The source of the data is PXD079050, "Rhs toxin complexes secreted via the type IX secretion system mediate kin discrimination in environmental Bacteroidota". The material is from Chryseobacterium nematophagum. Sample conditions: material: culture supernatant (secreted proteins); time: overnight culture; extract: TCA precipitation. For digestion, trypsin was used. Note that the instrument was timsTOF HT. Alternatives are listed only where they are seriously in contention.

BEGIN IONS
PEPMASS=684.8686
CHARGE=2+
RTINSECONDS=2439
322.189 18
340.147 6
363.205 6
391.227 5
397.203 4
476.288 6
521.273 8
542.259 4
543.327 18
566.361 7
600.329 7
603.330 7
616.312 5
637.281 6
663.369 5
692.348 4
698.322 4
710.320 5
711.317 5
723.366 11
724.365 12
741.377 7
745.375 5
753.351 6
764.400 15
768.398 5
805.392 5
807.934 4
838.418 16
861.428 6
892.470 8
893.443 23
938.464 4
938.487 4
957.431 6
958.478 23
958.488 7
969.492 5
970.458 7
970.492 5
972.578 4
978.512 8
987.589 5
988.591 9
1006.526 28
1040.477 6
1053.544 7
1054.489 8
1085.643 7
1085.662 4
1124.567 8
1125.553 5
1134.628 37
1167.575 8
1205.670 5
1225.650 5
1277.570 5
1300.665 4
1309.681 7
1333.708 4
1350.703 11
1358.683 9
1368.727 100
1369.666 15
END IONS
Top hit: YAKLEIEMFPK
Confidence: confident
Alternative assignments: nothing close
Elemental formula: C65H101N13O17S
Precursor error: +4.9 ppm
Matched intensity: 39%
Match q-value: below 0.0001
Protein's organism: Chryseobacterium nematophagum
Observed mass: 1367.723 Da
Assigned peaks:
363.21 → b3
391.23 → y3
476.29 → b4
603.33 → y10++
764.40 → y6
893.44 → y7
978.51 → b8
1006.53 → y8
1125.55 → b9
1134.63 → y9
1205.67 → y10
1368.73 → parent